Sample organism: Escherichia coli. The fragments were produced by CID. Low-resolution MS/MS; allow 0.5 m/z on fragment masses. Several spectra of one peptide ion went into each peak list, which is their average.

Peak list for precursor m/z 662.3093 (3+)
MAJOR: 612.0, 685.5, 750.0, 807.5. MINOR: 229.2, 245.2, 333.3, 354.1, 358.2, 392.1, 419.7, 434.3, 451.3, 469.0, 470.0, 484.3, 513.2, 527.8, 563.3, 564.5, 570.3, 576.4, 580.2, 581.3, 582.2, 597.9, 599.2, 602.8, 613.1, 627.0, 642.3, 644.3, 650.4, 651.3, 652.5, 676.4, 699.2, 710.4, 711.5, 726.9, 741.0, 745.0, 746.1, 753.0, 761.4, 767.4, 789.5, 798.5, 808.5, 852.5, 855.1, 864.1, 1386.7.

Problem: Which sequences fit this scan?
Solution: EELDEFPASEKEFTSAR, 99%

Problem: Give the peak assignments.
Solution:
- 354.1: b3-H2O
- 434.3: y4
- 527.8: y9^2
- 576.4: y15^3
- 581.3: y5
- 582.2: y5+i
- 602.8: y11-H2O^2
- 612.0: y11^2
- 676.4: y12-H2O^2
- 685.5: y12^2
- 741.0: y13-H2O^2
- 750.0: y13^2
- 798.5: y14-H2O^2
- 807.5: y14^2
- 864.1: y15^2

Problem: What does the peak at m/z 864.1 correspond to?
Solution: What appears at m/z 864.1 is y15^2, namely the last 15 residues (LDEFPASEKEFTSAR), charge 2+.

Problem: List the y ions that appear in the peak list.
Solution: y4, y5, y9, y11, y12, y13, y14 and y15.

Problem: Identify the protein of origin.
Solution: NAD-dependent dihydropyrimidine dehydrogenase subunit PreT (preT, P76440), residues 286 to 302.